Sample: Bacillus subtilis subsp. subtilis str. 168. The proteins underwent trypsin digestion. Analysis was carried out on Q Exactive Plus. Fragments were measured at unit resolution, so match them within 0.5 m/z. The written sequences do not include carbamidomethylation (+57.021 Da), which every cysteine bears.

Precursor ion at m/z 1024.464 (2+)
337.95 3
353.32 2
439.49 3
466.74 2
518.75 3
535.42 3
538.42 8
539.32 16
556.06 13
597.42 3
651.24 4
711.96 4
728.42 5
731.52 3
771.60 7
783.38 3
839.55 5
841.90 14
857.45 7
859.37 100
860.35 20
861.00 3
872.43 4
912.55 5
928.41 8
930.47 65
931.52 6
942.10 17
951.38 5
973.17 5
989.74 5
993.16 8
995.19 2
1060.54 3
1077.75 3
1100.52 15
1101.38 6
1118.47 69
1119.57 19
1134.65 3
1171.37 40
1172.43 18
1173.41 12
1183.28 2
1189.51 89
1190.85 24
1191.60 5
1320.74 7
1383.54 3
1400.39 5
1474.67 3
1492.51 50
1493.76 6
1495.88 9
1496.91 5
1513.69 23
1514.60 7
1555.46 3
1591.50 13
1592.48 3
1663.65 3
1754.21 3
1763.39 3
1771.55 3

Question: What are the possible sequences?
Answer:
1) GLNTAVGDEGGFAPNLGSNEE - 99%

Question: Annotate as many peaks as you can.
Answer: 538.42 is b6-18; 539.32 is b6-17; 556.06 is b6; 728.42 is b8; 839.55 is b9-18; 857.45 is b9; 859.37 is y8; 860.35 is y8+i; 930.47 is y9; 931.52 is y9+i; 1060.54 is y10-17; 1100.52 is b12-18; 1118.47 is b12; 1119.57 is b12+i; 1134.65 is y11; 1171.37 is b13-18; 1172.43 is b13-18+i; 1189.51 is b13; 1383.54 is b15-17; 1474.67 is y15-18; 1492.51 is y15; 1495.88 is b16-18; 1496.91 is b16-18+i; 1513.69 is b16; 1514.60 is b16+i; 1591.50 is y16; 1592.48 is y16+i

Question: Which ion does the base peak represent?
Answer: The ion y8 accounts for m/z 859.37: the last 8 residues (PNLGSNEE), charge 1+.

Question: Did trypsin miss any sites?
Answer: No missed sites.

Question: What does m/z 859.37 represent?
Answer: That's y8 at m/z 859.37, in other words the last 8 residues (PNLGSNEE), charge 1+.